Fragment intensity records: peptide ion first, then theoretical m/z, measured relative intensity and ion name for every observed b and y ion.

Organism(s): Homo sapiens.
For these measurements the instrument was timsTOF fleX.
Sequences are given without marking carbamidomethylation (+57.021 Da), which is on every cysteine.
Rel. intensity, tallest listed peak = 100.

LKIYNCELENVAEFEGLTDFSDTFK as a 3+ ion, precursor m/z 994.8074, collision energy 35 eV
	510.256(29.35) <y4>
	537.261(100.00) <y9^2>
	582.292(73.39) <b9^2>
	597.288(36.69) <y5>
	632.377(42.21) <b5>
	639.313(71.58) <b10^2>
	688.848(97.27) <b11^2>
	703.827(74.32) <y12^2>
	724.366(36.69) <b12^2>
	744.356(62.40) <y6>
	788.887(65.14) <b13^2>
	859.383(37.62) <y7>
	862.422(56.88) <b14^2>
	955.454(77.05) <b16^2>
	960.431(32.10) <y8>
	1073.515(36.69) <y9>
	1130.536(48.63) <y10>
	1163.577(40.36) <b9>
	1376.688(11.93) <b11>
	1406.647(33.94) <y12>

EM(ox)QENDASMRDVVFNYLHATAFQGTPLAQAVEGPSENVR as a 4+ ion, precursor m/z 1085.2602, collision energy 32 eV
	388.230(38.99) <y3>
	517.273(46.00) <y4>
	701.358(50.00) <y6>
	733.884(46.00) <y14^2>
	758.379(28.00) <y7>
	761.319(100.00) <b13^2>
	812.918(42.99) <y16^2>
	887.422(52.00) <y8>
	986.490(58.98) <y9>
	1057.527(48.00) <y10>
	1098.478(9.00) <b18^2>
	1133.996(9.00) <b19^2>

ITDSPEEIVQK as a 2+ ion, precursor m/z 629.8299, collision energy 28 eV
	330.166(57.67) <b3>
	417.198(62.35) <b4>
	487.324(23.54) <y4>
	643.293(88.23) <b6>
	745.409(56.49) <y6>
	842.462(58.84) <y7>
	885.420(100.00) <b8>
	929.494(44.70) <y8>
	1044.521(76.46) <y9>
	1145.568(45.87) <y10>

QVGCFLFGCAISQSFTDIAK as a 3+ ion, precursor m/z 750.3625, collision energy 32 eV
	331.234(80.23) <y3>
	446.261(73.24) <y4>
	498.753(65.09) <y9^2>
	547.309(44.19) <y5>
	555.295(66.24) <y10^2>
	592.255(26.73) <b5>
	670.829(100.00) <y12^2>
	694.377(59.31) <y6>
	699.340(91.85) <y13^2>
	705.339(26.73) <b6>
	772.874(76.71) <y14^2>
	781.409(44.19) <y7>
	852.407(46.50) <b7>
	909.429(51.16) <b8>
	909.468(89.54) <y8>
	996.500(65.09) <y9>
	1109.584(60.46) <y10>
	1140.496(60.46) <b10>
	1180.621(31.39) <y11>
	1253.581(46.50) <b11>
	1340.651(13.95) <y12>

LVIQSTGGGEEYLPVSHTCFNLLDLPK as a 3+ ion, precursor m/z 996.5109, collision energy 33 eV
	454.302(20.79) <b4>
	642.382(78.22) <b6>
	772.401(8.91) <y13^2>
	812.488(8.91) <y7>
	820.927(76.22) <y14^2>
	877.469(100.00) <y15^2>
	959.001(53.47) <y16^2>
	1014.988(57.42) <b19^2>
	1119.587(37.62) <y9>
	1145.065(43.55) <y20^2>
	1173.575(64.36) <y21^2>
	1224.099(48.51) <y22^2>
	1267.615(26.73) <y23^2>
	1316.142(49.51) <b24^2>
	1331.645(48.51) <y24^2>
	1347.679(10.89) <b13>
	1388.187(59.42) <y25^2>

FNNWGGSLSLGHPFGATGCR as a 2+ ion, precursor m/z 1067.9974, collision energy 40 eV
	376.162(52.64) <b3>
	493.219(26.32) <y4>
	564.256(88.13) <y5>
	621.277(30.27) <y6>
	865.398(32.89) <y8>
	1002.457(59.23) <y9>
	1059.479(100.00) <y10>
	1076.516(68.41) <b10>
	1259.595(64.45) <y12>
	1270.596(27.64) <b12>

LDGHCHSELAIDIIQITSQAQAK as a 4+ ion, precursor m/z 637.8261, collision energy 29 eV
	286.140(41.11) <b3>
	346.208(81.10) <y3>
	360.648(77.78) <b6^2>
	417.246(13.33) <y4>
	545.304(54.44) <y5>
	560.746(100.00) <b10^2>
	583.229(39.99) <b5>
	617.288(79.98) <b11^2>
	632.336(31.10) <y6>
	674.801(67.77) <b12^2>
	731.343(70.02) <b13^2>
	733.384(38.89) <y7>
	750.425(71.09) <y14^2>
	787.885(100.00) <b14^2>
	807.320(47.78) <b7>
	846.468(43.33) <y8>
	851.914(46.66) <b15^2>
	936.363(20.00) <b8>
	974.527(41.11) <y9>
	1002.496(21.11) <b18^2>
	1120.484(10.00) <b10>

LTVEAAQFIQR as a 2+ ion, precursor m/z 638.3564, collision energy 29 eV
	303.178(60.74) <y2>
	443.250(11.40) <b4>
	514.287(11.40) <b5>
	691.389(92.38) <y5>
	762.426(83.54) <y6>
	833.463(83.54) <y7>
	860.451(77.20) <b8>
	962.505(100.00) <y8>
	1061.574(73.44) <y9>

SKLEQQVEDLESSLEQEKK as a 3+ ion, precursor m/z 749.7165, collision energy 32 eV
	585.804(74.37) <b10^2>
	586.320(96.14) <b5>
	661.352(33.33) <y5>
	693.841(100.00) <b12^2>
	774.436(53.86) <y6>
	813.446(66.65) <b7>
	861.468(83.35) <y7>
	948.500(78.22) <y8>
	959.966(71.78) <y16^2>
	1016.508(53.86) <y17^2>
	1057.516(15.38) <b9>
	1299.643(11.54) <b11>
	1305.653(73.10) <y11>
	1473.707(14.10) <b13>